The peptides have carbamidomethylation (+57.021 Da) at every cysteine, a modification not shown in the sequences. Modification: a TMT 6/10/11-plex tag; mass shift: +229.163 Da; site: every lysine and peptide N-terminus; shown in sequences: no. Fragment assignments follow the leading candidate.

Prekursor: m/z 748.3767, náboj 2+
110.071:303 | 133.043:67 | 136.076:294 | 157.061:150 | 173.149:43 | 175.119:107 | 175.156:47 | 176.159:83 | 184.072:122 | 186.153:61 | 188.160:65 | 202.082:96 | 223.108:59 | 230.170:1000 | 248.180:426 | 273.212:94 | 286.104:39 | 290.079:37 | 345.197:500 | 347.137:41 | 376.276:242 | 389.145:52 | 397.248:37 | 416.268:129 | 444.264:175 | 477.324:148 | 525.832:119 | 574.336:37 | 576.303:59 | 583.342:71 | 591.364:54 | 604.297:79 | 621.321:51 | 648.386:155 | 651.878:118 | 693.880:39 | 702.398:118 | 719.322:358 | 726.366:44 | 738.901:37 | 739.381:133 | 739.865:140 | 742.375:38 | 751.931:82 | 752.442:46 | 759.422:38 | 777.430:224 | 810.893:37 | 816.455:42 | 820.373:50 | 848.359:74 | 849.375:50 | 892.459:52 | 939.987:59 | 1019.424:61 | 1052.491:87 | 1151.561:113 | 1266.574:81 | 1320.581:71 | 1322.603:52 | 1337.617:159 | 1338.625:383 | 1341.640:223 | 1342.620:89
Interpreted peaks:
| m/z | ion |
|---|---|
| 376.276 | y1+ |
| 477.324 | y2+ |
| 591.364 | y3+ |
| 648.386 | y4+ |
| 777.430 | y5+ |
| 892.459 | y6+ |
| 1052.491 | y7+ |
| 1151.561 | y8+ |
| 345.197 | b1+ |
| 444.264 | b2+ |
| 604.297 | b3+ |
| 719.322 | b4+ |
| 848.359 | b5+ |
| 1019.424 | b7+ |
| 574.336 | y3-NH3+ |
| 759.422 | y5-H2O+ |
| 416.268 | a2+ |
| 576.303 | a3+ |
| 820.373 | a5+ |
| 739.381 | prec-H2O++ |
| 739.865 | prec-NH3++ |
| 133.043 | Imm-C(cam) |
| 230.170 | tag ion |
Top candidate: DVCDEGNTK
Confidence: 99%
Alternative assignments: none
Chemical formula: C55[13C]8H104N14[15N]2O23S; Monoisotopic mass: 1494.7390 Da; Neutral mass: 1494.739 Da; Stretches of unproven order: none

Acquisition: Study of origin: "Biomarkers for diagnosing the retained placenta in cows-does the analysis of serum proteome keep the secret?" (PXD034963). Derived from Bos taurus. The study asked whether the serum proteome of dairy cows reveals biomarkers of retained placenta. Serum collected 12-24 h after calving from 9 cows with retained placenta and 6 with physiologic puerperium was compared by TMT-labelled LC-MS/MS, with each run holding five samples plus a pooled internal standard. Experimental condition: material: serum; time: 12-24 h after calving; mixed groups: retained placenta and physiologic puerperium samples plus pooled internal standard. The sample was digested using trypsin. MS used: Q Exactive.